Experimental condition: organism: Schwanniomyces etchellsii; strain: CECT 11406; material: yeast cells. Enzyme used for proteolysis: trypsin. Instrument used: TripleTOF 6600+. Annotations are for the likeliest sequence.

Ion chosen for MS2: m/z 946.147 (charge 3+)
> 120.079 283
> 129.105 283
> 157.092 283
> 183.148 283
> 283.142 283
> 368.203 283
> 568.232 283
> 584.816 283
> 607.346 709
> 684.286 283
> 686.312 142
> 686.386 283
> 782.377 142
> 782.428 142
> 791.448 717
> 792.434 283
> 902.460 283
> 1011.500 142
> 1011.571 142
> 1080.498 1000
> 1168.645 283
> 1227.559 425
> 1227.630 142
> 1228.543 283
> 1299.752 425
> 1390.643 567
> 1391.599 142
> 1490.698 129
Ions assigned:
120.079 F immonium
607.346 y5
686.386 b7-H2O
902.460 y8-H2O
1080.498 y9
1168.645 b12-H2O
1227.559 y10
1299.752 b13
1390.643 y11
Hits:
* TSALFALNPLTGLFYFC(cam)EPSPLYSK - 60%